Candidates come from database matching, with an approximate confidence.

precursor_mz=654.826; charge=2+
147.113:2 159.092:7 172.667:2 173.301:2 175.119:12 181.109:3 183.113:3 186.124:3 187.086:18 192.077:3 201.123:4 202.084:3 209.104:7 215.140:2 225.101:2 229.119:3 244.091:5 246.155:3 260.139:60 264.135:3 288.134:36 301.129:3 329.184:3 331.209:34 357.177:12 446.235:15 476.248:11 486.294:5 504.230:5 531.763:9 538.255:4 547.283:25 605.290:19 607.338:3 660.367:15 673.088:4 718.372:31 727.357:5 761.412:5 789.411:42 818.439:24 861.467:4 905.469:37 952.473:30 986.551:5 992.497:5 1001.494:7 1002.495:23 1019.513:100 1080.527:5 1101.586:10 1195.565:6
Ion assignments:
| m/z | ion |
|---|---|
| 175.119 | y1 |
| 246.155 | y2 |
| 476.248 | y4 |
| 605.290 | y5 |
| 718.372 | y6 |
| 789.411 | y7 |
| 952.473 | y8 |
| 1080.527 | y9 |
| 1195.565 | y10 |
| 229.119 | b2 |
| 357.177 | b3 |
| 531.763 | y9-H2O++ |
| 201.123 | a2 |
| 329.184 | a3 |
Top hit: LDQYALETEAR (99%)
PTMs: none
Chemical formula: C56H89N15O21
Matched intensity: 28%
Observed mass: 1307.637 Da
Residues whose order the peaks leave open: T8-E9

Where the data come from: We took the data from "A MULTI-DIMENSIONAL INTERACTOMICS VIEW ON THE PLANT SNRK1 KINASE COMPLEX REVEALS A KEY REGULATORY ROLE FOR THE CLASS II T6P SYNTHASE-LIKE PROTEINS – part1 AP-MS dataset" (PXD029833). The sample is from Arabidopsis thaliana. For digestion, trypsin was used.